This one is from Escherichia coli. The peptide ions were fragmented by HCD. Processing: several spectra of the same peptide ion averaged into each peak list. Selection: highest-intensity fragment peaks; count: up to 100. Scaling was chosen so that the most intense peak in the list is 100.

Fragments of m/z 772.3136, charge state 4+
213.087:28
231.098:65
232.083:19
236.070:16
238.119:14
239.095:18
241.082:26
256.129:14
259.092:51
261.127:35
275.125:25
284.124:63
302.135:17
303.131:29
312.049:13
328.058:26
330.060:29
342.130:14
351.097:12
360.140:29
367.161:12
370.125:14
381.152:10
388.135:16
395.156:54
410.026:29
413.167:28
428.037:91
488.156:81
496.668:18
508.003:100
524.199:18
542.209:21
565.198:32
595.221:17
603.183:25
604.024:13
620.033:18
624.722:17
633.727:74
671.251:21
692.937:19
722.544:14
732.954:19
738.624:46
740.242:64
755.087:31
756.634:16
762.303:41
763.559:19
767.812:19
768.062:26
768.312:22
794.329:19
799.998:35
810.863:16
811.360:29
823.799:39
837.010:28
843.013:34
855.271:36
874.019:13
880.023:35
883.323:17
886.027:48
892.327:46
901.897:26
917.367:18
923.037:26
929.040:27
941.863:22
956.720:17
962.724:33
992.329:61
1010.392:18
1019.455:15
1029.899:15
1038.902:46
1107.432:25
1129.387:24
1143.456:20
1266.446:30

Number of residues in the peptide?
The peptide has 27 residues.

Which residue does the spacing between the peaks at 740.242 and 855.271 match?
Gap: 115.029 | Match: aspartate (D) | Residue mass: 115.027

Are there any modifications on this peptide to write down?
Yes, modified as follows: carbamidomethylation on C27.

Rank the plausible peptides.
  EATEEELAHGHVHGAHDHHHDHDHDGC(cam), 99%

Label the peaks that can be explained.
236.070 = y2+ | 351.097 = y3+ | 488.156 = y4+ | 603.183 = y5+ | 740.242 = y6+ | 855.271 = y7+ | 992.329 = y8+ | 496.668 = y8++ | 1129.387 = y9+ | 565.198 = y9++ | 1266.446 = y10+ | 633.727 = y10++ | 823.799 = y14++ | 892.327 = y15++ | 595.221 = y15+++ | 941.863 = y16++ | 1010.392 = y17++ | 1038.902 = y18++ | 692.937 = y18+++ | 1107.432 = y19++ | 738.624 = y19+++ | 762.303 = y20+++ | 799.998 = y21+++ | 843.013 = y22+++ | 886.027 = y23+++ | 929.040 = y24+++ | 962.724 = y25+++ | 302.135 = b3+ | 624.722 = y10-H2O++ | 883.323 = y15-H2O++ | 1029.899 = y18-H2O++ | 284.124 = b3-H2O+ | 413.167 = b4-H2O+ | 542.209 = b5-H2O+ | 671.251 = b6-H2O+ | 901.897 = b17-H2O++ | 767.812 = parent-H2O++++ | 768.062 = parent-NH3++++ | 213.087 = internal-TE-H2O | 231.098 = internal-TE | 241.082 = internal-EE-H2O | 259.092 = internal-EE | 275.125 = internal-HH | 342.130 = internal-TEE-H2O | 360.140 = internal-TEE | 370.125 = internal-EEE-H2O | 381.152 = internal-GAHD | 388.135 = internal-EEE | 768.312 = parent-NH3++++ isotope